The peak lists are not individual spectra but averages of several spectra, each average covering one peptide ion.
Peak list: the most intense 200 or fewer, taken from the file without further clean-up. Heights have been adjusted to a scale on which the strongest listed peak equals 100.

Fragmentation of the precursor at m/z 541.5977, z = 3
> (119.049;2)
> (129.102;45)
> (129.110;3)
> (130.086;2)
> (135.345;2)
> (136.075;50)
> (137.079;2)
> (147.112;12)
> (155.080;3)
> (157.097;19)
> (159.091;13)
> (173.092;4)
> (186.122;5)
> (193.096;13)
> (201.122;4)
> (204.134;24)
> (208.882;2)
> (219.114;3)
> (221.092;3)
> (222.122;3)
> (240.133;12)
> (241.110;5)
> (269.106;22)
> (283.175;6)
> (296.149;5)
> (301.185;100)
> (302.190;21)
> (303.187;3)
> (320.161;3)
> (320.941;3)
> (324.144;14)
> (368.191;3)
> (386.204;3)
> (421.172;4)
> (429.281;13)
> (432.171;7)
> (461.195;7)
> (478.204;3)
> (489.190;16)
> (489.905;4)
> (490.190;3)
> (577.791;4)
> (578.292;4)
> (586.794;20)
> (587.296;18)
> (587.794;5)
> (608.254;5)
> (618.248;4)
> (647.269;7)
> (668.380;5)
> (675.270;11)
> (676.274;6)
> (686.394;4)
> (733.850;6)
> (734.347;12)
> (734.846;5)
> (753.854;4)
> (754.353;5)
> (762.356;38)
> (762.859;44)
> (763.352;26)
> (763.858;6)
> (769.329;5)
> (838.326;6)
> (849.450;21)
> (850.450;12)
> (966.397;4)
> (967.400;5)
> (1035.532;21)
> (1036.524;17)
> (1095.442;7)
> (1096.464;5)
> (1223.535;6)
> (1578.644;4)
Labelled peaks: a2 (129.102), y1-NH3 (130.086), imm(Y) (136.075), imm(Y) iso1 (137.079), y1 (147.112), internal PG (155.080), b2 (157.097), imm(W) (159.091), y2-H2O (186.122), internal GY-CO (193.096), y2 (204.134), internal GY (221.092), internal MH-CO (241.110), internal MH (269.106), y3-H2O (283.175), internal HW-CO (296.149), y3 (301.185), y3 iso1 (302.190), b3 (320.161), internal HW (324.144), internal Q(deam)QK (386.204), internal YQ(deam)Q (421.172), y4 (429.281), internal YMH (432.171), internal GYMH (489.190), internal GYMH iso1 (490.190), y9^2+ (586.794), y9^2+ iso1 (587.296), y9^2+ iso2 (587.794), internal YMHW (618.248), y11^2+ (733.850), y12^2+ (762.356), y12^2+ iso1 (762.859), y12^2+ iso2 (763.352), y12^2+ iso3 (763.858), y7 (849.450), y7 iso1 (850.450), y8 (1035.532), y8 iso1 (1036.524)
Candidate: VGYMHWYQ(deam)QKPGK (weak, 60%) or VGYMHWYQQ(deam)KPGK (weak, 40%)
Too few site-determining ions to place the modification firmly.

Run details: Fragmented by HCD.